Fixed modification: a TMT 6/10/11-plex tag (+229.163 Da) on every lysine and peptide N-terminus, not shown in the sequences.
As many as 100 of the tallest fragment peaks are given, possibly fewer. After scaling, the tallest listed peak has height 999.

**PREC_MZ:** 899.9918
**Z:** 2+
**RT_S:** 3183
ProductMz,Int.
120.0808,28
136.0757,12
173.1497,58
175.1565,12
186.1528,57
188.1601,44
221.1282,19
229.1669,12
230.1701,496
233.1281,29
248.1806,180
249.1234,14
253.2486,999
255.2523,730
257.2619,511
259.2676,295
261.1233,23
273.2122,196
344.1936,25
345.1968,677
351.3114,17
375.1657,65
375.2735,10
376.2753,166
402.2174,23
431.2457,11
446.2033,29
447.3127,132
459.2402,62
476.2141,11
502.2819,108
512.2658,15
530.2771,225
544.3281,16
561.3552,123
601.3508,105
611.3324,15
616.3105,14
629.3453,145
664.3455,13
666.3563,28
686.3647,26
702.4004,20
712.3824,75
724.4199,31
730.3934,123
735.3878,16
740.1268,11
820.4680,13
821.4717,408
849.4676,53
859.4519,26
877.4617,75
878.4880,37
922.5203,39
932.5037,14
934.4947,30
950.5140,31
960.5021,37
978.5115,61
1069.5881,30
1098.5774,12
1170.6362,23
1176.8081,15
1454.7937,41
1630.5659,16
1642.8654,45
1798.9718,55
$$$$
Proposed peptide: N(+0.98)GGAVTFTPYNAK (almost certain)
Explained intensity: 50%; Cleavages seen: 12 of 12
Labelled peaks: 120.0808 [immonium F], 136.0757 [immonium Y], 230.1701 [cleaved tag], 345.1968 [b1], 375.1657 [internal-PYN], 376.2753 [y1], 402.2174 [b2], 431.2457 [a3], 446.2033 [internal-PYNA], 447.3127 [y2], 459.2402 [b3], 476.2141 [internal-TPYN], 502.2819 [a4], 512.2658 [b4-H2O], 530.2771 [b4], 544.3281 [y3-NH3], 561.3552 [y3], 601.3508 [a5], 611.3324 [b5-H2O], 629.3453 [b5], 702.4004 [a6], 712.3824 [b6-H2O], 724.4199 [y4], 730.3934 [b6], 821.4717 [y5], 849.4676 [a7], 859.4519 [b7-H2O], 877.4617 [b7], 922.5203 [y6], 950.5140 [a8], 960.5021 [b8-H2O], 978.5115 [b8], 1069.5881 [y7], 1170.6362 [y8], 1454.7937 [y12], 1798.9718 [p]

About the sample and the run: The material is from Lathyrus oleraceus subsp. oleraceus. Experimental condition: material: seed protein isolate. Proteins were proteolysed with trypsin. Instrument: Q Exactive.